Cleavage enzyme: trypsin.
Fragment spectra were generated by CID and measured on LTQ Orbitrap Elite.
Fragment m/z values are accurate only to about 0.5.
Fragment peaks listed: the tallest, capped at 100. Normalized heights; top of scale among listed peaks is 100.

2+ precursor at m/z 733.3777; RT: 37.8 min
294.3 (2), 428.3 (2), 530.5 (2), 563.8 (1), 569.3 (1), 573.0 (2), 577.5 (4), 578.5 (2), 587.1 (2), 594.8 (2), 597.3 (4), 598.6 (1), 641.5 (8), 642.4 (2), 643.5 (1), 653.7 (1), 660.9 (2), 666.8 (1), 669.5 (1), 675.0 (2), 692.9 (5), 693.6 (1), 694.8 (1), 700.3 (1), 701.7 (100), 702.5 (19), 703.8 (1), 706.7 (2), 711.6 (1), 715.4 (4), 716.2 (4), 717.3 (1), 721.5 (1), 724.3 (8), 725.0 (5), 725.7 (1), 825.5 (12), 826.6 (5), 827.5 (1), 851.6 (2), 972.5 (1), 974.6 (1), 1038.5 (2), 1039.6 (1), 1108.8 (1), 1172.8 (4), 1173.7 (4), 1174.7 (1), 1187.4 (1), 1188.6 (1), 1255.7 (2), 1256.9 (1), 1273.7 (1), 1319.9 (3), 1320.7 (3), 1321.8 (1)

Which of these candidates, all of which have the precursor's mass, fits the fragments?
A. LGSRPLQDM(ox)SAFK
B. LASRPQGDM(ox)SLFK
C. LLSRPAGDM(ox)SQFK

B
b and y ions that find a matching peak: 4 for A, 12 for B and 4 for C.

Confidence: very strong
Interpreted peaks: 294.3 = y2, 641.5 = y5, 1038.5 = y9, 825.5 = b8, 1172.8 = b11, 1319.9 = b12, 642.4 = y5 13C, 826.6 = b8 13C, 1039.6 = y9 13C, 1173.7 = b11 13C, 1320.7 = b12 13C